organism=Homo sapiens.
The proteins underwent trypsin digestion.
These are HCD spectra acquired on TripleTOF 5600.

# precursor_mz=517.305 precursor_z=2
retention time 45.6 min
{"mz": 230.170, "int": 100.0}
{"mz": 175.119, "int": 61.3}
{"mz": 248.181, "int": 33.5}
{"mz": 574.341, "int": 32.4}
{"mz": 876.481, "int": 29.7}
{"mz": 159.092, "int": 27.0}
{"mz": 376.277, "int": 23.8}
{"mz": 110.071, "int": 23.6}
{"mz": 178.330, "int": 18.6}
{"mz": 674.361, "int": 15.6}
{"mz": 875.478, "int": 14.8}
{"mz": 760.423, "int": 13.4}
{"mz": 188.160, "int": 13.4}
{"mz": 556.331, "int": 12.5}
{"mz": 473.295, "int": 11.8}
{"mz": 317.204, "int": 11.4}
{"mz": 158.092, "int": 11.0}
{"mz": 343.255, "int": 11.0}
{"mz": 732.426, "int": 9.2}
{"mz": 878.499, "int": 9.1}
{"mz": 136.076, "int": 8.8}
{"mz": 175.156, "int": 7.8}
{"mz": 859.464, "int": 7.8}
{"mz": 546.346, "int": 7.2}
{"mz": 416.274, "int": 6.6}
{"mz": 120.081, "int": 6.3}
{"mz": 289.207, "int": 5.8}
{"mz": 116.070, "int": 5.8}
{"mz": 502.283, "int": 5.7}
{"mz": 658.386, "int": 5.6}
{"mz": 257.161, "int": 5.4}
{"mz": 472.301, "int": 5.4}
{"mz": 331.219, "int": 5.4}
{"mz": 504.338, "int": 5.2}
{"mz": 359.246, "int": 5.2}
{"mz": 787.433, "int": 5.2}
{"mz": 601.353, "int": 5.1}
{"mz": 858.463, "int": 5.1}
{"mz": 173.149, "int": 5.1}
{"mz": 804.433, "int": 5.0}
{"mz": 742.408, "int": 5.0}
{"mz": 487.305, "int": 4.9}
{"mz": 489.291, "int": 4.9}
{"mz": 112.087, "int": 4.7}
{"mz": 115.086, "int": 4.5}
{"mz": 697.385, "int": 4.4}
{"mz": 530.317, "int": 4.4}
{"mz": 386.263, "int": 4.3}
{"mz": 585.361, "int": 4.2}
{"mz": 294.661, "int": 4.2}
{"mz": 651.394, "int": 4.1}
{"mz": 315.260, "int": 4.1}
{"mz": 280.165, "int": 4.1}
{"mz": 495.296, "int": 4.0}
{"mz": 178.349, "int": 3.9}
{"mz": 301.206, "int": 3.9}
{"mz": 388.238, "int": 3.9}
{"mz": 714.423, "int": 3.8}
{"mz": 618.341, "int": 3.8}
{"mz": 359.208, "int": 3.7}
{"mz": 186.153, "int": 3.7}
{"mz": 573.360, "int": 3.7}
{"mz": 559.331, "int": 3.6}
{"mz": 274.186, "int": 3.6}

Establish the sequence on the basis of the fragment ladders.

The precursor has m/z 517.305 and charge 2+, which gives a neutral mass of 1032.595 Da.

y ions read from the C-terminal end; the starting point is water plus a proton (19.018):
y1 175.119: +156.101 = R
y2 274.186: +99.067 = V
y ion 618.341: +344.155 = a gap, left open
Gap from the last y ion to MH+: 415.26 = a gap (could be W, or S + V, after taking off the terminal +229.16, in either order)

b-ion ladder, read starting at the N-terminus, from a single proton (1.007):
b1 317.204: +316.197 = S with the terminal +229.16
b2 416.274: +99.070 = V
b3 473.295: +57.021 = G
b4 574.341: +101.046 = T
b5 760.423: +186.082 = W
The last b ion falls 255.17 short of MH+ minus water, which corresponds to a gap (could be R + V, in either order)

Calculated mass 1032.592 Da; matched peptide [TMT6plex]-SVGTWVR.

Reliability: 98%
Peaks accounted for: y1 = 175.119 | y2 = 274.186 | y5 = 618.341 | y6++ = 359.208 | b1 = 317.204 | b2 = 416.274 | b3 = 473.295 | b4 = 574.341 | b5 = 760.423 | y1-NH3 = 158.092 | y2-NH3 = 257.161 | b4-H2O = 556.331 | b5-H2O = 742.408 | a1 = 289.207 | a4 = 546.346 | a5 = 732.426 | imm(R-NH3) = 112.087 | imm(W) = 159.092 | cleaved tag = 230.170